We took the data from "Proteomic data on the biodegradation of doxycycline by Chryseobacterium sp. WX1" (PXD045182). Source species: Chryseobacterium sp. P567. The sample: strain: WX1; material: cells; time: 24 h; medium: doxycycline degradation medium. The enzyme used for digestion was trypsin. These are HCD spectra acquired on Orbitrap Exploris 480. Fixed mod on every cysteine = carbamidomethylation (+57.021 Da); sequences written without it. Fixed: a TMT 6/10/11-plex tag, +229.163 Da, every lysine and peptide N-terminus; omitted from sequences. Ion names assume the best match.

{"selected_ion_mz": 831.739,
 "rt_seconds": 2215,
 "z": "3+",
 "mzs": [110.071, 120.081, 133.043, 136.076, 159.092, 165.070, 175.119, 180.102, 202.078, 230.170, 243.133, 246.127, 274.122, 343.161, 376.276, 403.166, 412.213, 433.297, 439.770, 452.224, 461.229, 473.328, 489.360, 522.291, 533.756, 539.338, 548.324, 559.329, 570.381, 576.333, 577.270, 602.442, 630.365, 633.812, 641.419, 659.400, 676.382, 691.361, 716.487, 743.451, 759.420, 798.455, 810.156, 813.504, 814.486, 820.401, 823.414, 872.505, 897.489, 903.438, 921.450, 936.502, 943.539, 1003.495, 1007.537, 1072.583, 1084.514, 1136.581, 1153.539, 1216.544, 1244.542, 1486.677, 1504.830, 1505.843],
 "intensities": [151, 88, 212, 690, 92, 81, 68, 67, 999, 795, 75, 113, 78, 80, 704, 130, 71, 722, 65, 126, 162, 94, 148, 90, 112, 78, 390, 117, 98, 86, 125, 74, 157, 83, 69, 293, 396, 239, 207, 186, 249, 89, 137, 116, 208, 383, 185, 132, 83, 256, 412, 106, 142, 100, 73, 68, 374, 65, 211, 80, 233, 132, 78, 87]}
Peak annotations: 376.276 = y(1)+, 433.297 = y(2)+, 548.324 = y(3)+, 676.382 = y(4)+, 823.414 = y(5)+, 412.213 = y(5)++, 936.502 = y(6)+, 1007.537 = y(7)+, 1136.581 = y(8)+, 576.333 = b(4)+, 691.361 = b(5)+, 820.401 = b(6)+, 921.450 = b(7)+, 1084.514 = b(8)+, 1244.542 = b(9)+, 1486.677 = b(11)+, 759.420 = y(5)-CH4SO+, 872.505 = y(6)-CH4SO+, 943.539 = y(7)-CH4SO+, 1072.583 = y(8)-CH4SO+, 903.438 = b(7)-H2O+, 1216.544 = a(9)+, 243.133 = int IE, 246.127 = int CI-CO, 274.122 = int CI, 403.166 = int CIE, 120.081 = immonium F, 133.043 = immonium C(cam), 136.076 = immonium Y, 230.170 = whole tag
Hits:
1. FAGADETYCIEALM[Oxidation]QDGK, high, 99%
Formula: C102[13C]8H171N23[15N]2O36S2; Monoisotopic mass: 2492.1969 Da; Intensity explained: 61%; Order not shown by the fragments: F1-A4